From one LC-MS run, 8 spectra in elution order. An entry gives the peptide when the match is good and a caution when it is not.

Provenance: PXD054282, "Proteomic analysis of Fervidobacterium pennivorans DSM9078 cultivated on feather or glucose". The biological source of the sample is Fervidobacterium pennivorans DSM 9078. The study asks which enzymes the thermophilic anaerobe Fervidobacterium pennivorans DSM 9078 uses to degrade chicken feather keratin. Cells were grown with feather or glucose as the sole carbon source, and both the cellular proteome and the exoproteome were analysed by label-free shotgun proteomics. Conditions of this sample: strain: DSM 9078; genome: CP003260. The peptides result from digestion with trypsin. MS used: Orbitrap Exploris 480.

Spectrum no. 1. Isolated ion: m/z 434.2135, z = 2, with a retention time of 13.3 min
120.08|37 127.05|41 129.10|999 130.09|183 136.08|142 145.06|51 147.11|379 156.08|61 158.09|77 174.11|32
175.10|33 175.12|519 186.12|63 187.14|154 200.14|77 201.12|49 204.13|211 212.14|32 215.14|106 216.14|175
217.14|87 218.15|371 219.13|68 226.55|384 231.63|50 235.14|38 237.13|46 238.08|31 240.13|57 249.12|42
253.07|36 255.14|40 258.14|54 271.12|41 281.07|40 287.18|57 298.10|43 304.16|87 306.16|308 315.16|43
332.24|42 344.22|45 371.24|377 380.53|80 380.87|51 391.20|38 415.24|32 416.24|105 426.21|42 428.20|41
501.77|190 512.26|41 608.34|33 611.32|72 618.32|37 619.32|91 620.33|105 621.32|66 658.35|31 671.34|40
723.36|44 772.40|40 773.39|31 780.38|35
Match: SGDFKGEK (0.90)
Mass error: -1.1 ppm
Matched intensity: 27%
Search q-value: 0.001
Source protein: Desulfoferrodoxin ferrous iron-binding domain protein (Ferpe_0521, H9UAW6)
Ions assigned: F immonium at 120.08 | b2-H2O at 127.05 | y1-H2O at 129.10 | y1-NH3 at 130.09 | b2 at 145.06 | y1 at 147.11 | y2-H2O at 258.14 | y3-H2O at 315.16 | y5 at 608.34 | y6 at 723.36 | y7 at 780.38

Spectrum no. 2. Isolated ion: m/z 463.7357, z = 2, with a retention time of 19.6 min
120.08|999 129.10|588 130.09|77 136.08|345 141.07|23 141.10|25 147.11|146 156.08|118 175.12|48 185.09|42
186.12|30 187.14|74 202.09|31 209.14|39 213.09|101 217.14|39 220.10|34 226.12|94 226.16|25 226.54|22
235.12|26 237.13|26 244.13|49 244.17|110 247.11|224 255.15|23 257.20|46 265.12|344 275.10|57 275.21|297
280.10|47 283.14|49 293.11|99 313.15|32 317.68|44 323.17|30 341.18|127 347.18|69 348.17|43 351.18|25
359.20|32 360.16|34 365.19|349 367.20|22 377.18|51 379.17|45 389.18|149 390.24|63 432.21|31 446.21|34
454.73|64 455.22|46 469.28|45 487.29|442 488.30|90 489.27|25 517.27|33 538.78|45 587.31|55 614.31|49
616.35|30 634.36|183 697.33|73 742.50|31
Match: EYFPDKK (0.99)
Mass error: +2.5 ppm
Matched intensity: 64%
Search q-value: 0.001
Source protein: PpiC domain-containing protein (Ferpe_1476, H9UDF2)
Ions assigned: F immonium at 120.08 | y1-H2O at 129.10 | y1-NH3 at 130.09 | Y immonium at 136.08 | y1 at 147.11 | int PD-CO at 185.09 | int PD at 213.09 | int DK at 244.13 | y2-H2O at 257.20 | a2 at 265.12 | b2-H2O at 275.10 | y2 at 275.21 | b2 at 293.11 | y5^2 at 317.68 | int PDK at 341.18 | int FPD at 360.16 | y3 at 390.24 | precursor-H2O^2 at 454.73 | precursor-NH3^2 at 455.22 | y4-H2O at 469.28 | y4 at 487.29 | y5-H2O at 616.35 | y5 at 634.36

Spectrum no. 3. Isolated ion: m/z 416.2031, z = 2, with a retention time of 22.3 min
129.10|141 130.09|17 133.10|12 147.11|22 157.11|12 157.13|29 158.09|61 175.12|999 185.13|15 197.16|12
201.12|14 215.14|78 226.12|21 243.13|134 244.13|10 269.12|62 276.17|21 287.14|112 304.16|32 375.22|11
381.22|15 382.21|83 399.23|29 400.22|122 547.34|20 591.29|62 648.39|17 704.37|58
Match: NSWEPAK (0.60)
Ions assigned: y1-H2O at 129.10 | y1-NH3 at 130.09 | y1 at 147.11 | y2-NH3 at 201.12

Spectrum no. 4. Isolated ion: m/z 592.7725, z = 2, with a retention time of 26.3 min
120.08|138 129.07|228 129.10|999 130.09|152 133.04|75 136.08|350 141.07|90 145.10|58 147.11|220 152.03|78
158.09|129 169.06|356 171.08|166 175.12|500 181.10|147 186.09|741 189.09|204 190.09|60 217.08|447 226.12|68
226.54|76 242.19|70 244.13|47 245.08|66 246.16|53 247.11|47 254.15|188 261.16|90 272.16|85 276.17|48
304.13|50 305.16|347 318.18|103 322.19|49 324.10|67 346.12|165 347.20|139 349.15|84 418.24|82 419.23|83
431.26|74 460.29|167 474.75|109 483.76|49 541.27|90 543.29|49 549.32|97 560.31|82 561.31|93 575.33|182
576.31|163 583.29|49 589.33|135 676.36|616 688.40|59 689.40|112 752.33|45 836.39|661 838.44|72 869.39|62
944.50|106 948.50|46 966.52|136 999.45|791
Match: GQYC(+57.02)SEITAR (0.99)
Mass error: +1.1 ppm
Matched intensity: 49%
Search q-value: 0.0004
Source protein: Phosphoribosylaminoimidazole-succinocarboxamide synthase (purC, H9UD56)
Ions assigned: C(cam) immonium at 133.04 | Y immonium at 136.08 | a2 at 158.09 | b2-NH3 at 169.06 | y1 at 175.12 | b2 at 186.09 | int SE-CO at 189.09 | int SE at 217.08 | y2 at 246.16 | int YC(+57.02) at 324.10 | y3 at 347.20 | b3 at 349.15 | y4 at 460.29 | y5 at 589.33 | y6 at 676.36 | y7 at 836.39 | y8 at 999.45

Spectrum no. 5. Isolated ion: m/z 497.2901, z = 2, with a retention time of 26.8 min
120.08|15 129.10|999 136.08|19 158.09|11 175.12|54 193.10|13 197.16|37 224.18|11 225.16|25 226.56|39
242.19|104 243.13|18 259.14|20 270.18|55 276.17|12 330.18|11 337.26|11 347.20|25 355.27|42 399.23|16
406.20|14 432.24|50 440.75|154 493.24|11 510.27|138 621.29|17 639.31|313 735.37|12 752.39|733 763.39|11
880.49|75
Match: IKIEYATR (0.99)
Mass error: +0.2 ppm
Matched intensity: 61%
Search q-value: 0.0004
Source protein: Protein translocase subunit SecY (secY, H9UD77)
Ions assigned: Y immonium at 136.08 | y1-NH3 at 158.09 | y1 at 175.12 | b2-H2O at 224.18 | b2-NH3 at 225.16 | b2 at 242.19 | int IE at 243.13 | y2-NH3 at 259.14 | y2 at 276.17 | y3-NH3 at 330.18 | b3-H2O at 337.26 | y3 at 347.20 | b3 at 355.27 | int IEY at 406.20 | y7-NH3^2 at 432.24 | y7^2 at 440.75 | y4-NH3 at 493.24 | y4 at 510.27 | y5-H2O at 621.29 | y5 at 639.31 | y6-NH3 at 735.37 | y6 at 752.39 | y7 at 880.49

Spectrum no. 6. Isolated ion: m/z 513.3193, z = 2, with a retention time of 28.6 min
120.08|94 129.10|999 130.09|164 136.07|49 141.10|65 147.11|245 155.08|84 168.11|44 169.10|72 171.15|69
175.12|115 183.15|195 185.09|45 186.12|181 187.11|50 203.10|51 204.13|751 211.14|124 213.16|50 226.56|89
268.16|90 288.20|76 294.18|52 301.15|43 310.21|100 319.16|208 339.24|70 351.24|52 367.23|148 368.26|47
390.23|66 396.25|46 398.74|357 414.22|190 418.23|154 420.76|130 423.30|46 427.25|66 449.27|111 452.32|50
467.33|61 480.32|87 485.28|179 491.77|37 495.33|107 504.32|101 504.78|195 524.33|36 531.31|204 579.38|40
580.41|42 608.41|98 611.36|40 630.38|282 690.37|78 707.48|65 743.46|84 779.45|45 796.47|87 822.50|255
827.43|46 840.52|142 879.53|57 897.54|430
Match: KGPIVIVDGK (0.99)
Mass error: -3.9 ppm
Matched intensity: 69%
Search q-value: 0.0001
Source protein: 3-hydroxyacyl-[acyl-carrier-protein] dehydratase (Ferpe_0890, H9UBV9)
Ions assigned: y1-H2O at 129.10 | y1-NH3 at 130.09 | y1 at 147.11 | int GP at 155.08 | b2-H2O at 168.11 | b2-NH3 at 169.10 | int PI-CO at 183.15 | b2 at 186.12 | y2-NH3 at 187.11 | y2 at 204.13 | int PI at 211.14 | int IV at 213.16 | int GPI at 268.16 | y3-H2O at 301.15 | int PIV at 310.21 | y3 at 319.16 | int GPIV at 367.23 | y4 at 418.23 | y8^2 at 420.76 | int PIVI at 423.30 | int VIVD at 427.25 | a5 at 467.33 | b5 at 495.33 | precursor-H2O^2 at 504.32 | y5 at 531.31 | b6 at 608.41 | y6 at 630.38 | b7 at 707.48 | y7 at 743.46 | b8 at 822.50 | y8 at 840.52 | b9 at 879.53 | y9 at 897.54

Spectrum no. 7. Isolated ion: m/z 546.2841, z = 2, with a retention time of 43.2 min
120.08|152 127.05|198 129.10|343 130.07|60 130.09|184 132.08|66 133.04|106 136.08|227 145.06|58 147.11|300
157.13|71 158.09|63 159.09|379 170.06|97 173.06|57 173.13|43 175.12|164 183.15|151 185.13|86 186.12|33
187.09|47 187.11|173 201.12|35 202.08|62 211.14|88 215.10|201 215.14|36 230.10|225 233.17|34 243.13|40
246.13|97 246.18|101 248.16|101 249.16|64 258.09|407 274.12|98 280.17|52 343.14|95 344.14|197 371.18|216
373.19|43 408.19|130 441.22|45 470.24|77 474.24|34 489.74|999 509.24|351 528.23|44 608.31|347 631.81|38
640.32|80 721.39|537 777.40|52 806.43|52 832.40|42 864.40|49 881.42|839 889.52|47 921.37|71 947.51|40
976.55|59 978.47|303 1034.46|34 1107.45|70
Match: IPC(+57.02)LVTC(+57.02)TK (0.99)
Mass error: +2.0 ppm
Matched intensity: 64%
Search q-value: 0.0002
Source protein: Electron transfer flavoprotein, beta subunit (Ferpe_1161, H9UCL7)
Ions assigned: y1-H2O at 129.10 | y1-NH3 at 130.09 | C(cam) immonium at 133.04 | y1 at 147.11 | int VT-CO at 173.13 | a2 at 183.15 | int VT at 201.12 | b2 at 211.14 | int PC(+57.02)-CO at 230.10 | int C(+57.02)L-CO at 246.13 | y2 at 248.16 | int PC(+57.02) at 258.09 | int C(+57.02)L at 274.12 | b3 at 371.18 | int C(+57.02)LV at 373.19 | y3 at 408.19 | y7^2 at 441.22 | int PC(+57.02)LV at 470.24 | int C(+57.02)LVT at 474.24 | y8^2 at 489.74 | y4 at 509.24 | y5 at 608.31 | y6 at 721.39 | y7-NH3 at 864.40 | y7 at 881.42 | y8 at 978.47

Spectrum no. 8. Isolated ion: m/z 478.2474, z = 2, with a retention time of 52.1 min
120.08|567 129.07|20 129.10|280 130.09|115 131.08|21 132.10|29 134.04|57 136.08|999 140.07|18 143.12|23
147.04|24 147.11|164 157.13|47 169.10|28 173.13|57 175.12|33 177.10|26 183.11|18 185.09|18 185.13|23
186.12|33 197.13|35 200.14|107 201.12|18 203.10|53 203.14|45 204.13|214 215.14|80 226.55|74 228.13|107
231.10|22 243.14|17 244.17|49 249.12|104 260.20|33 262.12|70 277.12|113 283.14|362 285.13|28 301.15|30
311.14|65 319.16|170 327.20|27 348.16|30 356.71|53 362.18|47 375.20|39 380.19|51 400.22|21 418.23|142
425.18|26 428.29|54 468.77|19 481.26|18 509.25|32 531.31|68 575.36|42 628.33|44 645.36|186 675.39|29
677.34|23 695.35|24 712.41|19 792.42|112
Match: YFNIVDGK (0.99)
Mass error: -0.9 ppm
Matched intensity: 71%
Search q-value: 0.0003
Source protein: Methylase of chemotaxis methyl-accepting protein (Ferpe_1326, H9UD10)
Ions assigned: F immonium at 120.08 | y1-H2O at 129.10 | y1-NH3 at 130.09 | Y immonium at 136.08 | y1 at 147.11 | y2-H2O at 186.12 | int NI-CO at 200.14 | y2 at 204.13 | int NI at 228.13 | int FN at 262.12 | a2 at 283.14 | y3-H2O at 301.15 | b2 at 311.14 | y3 at 319.16 | int NIV at 327.20 | int FNI at 375.20 | y4 at 418.23 | b3 at 425.18 | y5 at 531.31 | y6-NH3 at 628.33 | y6 at 645.36 | y7 at 792.42